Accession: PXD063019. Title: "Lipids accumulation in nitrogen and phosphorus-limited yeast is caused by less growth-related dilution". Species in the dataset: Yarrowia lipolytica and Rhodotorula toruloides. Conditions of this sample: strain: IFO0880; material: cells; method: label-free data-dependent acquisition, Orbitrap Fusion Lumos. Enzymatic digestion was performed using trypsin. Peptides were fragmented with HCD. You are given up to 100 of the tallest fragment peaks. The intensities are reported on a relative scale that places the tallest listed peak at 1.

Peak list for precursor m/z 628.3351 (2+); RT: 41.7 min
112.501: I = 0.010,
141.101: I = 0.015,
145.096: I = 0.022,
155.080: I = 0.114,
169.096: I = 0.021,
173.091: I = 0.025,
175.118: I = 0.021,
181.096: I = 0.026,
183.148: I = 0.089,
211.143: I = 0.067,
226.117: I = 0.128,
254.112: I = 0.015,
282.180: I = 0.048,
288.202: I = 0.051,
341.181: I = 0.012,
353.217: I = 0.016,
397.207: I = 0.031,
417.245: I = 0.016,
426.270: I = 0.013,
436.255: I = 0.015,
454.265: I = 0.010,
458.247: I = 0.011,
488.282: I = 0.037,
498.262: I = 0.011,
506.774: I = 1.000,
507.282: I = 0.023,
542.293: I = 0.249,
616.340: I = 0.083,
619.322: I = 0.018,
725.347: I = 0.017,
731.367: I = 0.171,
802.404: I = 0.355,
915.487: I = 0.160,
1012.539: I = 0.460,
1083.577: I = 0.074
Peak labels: 141.101 internal AP-CO; 145.096 a2; 155.080 b2-H2O; 169.096 internal AP; 173.091 b2; 175.118 y1; 183.148 internal PL-CO; 211.143 internal PL; 226.117 b3-H2O; 282.180 internal APL; 288.202 y2; 341.181 b4; 353.217 internal APLA; 397.207 internal PLAD; 417.245 y3; 426.270 a5; 436.255 b5-H2O; 454.265 b5; 458.247 y8++; 488.282 y4; 498.262 y9-NH3++; 506.774 y9++; 542.293 y10++; 616.340 y5; 731.367 y6; 802.404 y7; 915.487 y8; 1012.539 y9; 1083.577 y10
Matches: {"ATAPLADQAELR": 0.99}
Modifications: none
Monoisotopic mass: 1254.6568 Da
Backbone bonds with an ion: 10 of 11
Taxon: Rhodotorula toruloides
Neutral mass: 1254.656 Da